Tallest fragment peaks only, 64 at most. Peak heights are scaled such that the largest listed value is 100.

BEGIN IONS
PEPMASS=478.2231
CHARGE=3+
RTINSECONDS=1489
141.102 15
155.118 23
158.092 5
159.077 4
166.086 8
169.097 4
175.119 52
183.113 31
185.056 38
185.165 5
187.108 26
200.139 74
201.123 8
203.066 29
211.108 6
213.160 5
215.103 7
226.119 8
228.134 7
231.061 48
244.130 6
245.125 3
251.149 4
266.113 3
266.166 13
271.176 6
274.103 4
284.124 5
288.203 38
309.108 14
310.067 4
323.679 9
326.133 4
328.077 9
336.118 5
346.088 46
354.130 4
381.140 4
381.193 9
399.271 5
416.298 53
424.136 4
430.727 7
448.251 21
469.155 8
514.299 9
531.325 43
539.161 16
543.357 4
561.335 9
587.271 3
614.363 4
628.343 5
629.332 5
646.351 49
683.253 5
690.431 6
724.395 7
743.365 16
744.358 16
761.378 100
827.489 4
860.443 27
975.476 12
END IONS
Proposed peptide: NLDDDVDDDKLR
Confidence in the match: confident, 99%
Modified residues: none; Molecular formula: C57H93N17O26; Calculated mass: 1431.6478 Da; Matched intensity: 70%; Bond coverage: 9 of 11; Protein match: Polyadenylate-binding protein (MMYC01_207525, A0A175VW94); Position in protein: 355-366; Precursor neutral mass: 1431.647 Da
Peak identities: 158.09 (y1-NH3) | 175.12 (y1) | 187.11 (internal-DV-CO) | 200.14 (a2) | 203.07 (internal-DD-CO) | 211.11 (b2-NH3) | 215.10 (internal-DV) | 228.13 (b2) | 231.06 (internal-DD) | 244.13 (internal-DK) | 266.17 (y4++) | 271.18 (y2-NH3) | 288.20 (y2) | 323.68 (y5++) | 326.13 (b3-NH3) | 346.09 (internal-DDD) | 381.19 (y6++) | 399.27 (y3-NH3) | 416.30 (y3) | 430.73 (y7++) | 514.30 (y4-NH3) | 531.33 (y4) | 628.34 (y5-H2O) | 646.35 (y5) | 743.37 (y6-H2O) | 744.36 (y6-NH3) | 761.38 (y6) | 860.44 (y7) | 975.48 (y8)

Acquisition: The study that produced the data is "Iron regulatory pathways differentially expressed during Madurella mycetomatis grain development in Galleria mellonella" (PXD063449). The sample comes from Madurella mycetomatis. The sample: strain: MM55; material: mycelia; treatment: iron limitation; time: 7 days; medium: iron-deplete yeast nitrogen base with glucose and glutamine, pH 6.5; extract: SDS lysate, FASP tryptic digest. Peptides were generated by digestion with trypsin. MS instrument: Q Exactive | fragmentation: HCD.